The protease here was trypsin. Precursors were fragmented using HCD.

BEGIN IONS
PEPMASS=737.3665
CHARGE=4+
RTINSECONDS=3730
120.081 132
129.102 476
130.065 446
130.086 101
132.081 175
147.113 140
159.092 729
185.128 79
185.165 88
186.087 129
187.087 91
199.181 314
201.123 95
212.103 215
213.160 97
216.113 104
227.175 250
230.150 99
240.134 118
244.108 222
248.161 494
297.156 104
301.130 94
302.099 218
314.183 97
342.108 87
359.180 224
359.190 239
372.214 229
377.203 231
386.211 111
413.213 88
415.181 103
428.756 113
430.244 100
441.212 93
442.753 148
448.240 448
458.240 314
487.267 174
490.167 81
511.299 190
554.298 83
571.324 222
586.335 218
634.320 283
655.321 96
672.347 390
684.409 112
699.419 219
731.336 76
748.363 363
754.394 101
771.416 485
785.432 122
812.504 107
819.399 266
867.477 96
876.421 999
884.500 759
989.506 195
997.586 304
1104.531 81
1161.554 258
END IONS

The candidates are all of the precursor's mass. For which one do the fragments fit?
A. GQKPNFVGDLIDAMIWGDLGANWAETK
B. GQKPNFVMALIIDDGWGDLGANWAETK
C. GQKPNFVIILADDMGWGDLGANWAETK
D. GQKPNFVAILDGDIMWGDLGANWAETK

The answer is GQKPNFVIILADDMGWGDLGANWAETK, option C. b and y ions matched in the spectrum: 16 for A, 16 for B, 19 for C and 16 for D.

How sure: 99%
Assigned peaks: 120.081 (imm(F)); 129.102 (y1-H2O+); 130.086 (y1-NH3+); 147.113 (y1+); 159.092 (imm(W)); 185.128 (LA internal); 185.165 (VI-CO internal); 186.087 (b2+); 199.181 (II-CO internal); 212.103 (PN internal); 213.160 (VI internal); 216.113 (y4-NH3++); 227.175 (II internal); 230.150 (y2-H2O+); 244.108 (GW internal); 248.161 (y2+); 297.156 (b3-NH3+); 301.130 (NW internal); 302.099 (ADD internal); 314.183 (b3+); 359.190 (y3-H2O+); 377.203 (y3+); 386.211 (b7++); 415.181 (LADD internal); 442.753 (b8++); 448.240 (y4+); 458.240 (PNFV internal); 487.267 (KPNF internal); 571.324 (PNFVI internal); 634.320 (y5+); 655.321 (b6-NH3+); 672.347 (b6+); 684.409 (PNFVII internal); 731.336 (y6-NH3+); 748.363 (y6+); 754.394 (b7-NH3+); 771.416 (b7+); 819.399 (y7+); 867.477 (b8-NH3+); 876.421 (y8+); 884.500 (b8+); 989.506 (y9+); 997.586 (b9+); 1104.531 (y10+); 1161.554 (y11+)